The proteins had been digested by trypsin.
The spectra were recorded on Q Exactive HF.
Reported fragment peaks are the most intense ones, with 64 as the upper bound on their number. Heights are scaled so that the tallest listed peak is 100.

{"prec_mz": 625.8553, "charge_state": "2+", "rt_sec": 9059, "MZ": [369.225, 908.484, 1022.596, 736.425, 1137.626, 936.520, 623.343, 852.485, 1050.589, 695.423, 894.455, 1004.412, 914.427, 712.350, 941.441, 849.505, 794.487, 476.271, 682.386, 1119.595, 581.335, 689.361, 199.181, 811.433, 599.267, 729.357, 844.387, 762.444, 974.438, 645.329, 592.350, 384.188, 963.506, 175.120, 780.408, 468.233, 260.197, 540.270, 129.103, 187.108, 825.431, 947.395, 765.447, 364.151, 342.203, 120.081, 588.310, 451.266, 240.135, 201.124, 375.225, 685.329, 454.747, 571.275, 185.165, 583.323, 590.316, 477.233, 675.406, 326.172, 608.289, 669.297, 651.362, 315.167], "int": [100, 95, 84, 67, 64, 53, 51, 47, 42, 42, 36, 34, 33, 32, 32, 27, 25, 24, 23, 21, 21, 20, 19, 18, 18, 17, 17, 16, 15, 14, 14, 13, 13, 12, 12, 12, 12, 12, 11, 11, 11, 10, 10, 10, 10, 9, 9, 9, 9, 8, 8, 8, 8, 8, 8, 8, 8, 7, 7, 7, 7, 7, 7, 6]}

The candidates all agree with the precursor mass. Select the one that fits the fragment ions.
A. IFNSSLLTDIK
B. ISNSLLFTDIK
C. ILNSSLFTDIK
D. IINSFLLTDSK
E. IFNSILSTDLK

B, which is ISNSLLFTDIK. Matched b and y ions by option: 4 for A, 10 for B, 6 for C, 1 for D and 4 for E.

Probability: 0.99
Matched peaks:
120.08,immonium F
129.10,y1-H2O
201.12,b2
260.20,y2
315.17,b3
364.15,FTD internal
375.23,y3
384.19,b4-H2O
476.27,y4
477.23,LFTD internal
623.34,y5
736.43,y6
849.51,y7
1050.59,y9
1119.60,y10-H2O
1137.63,y10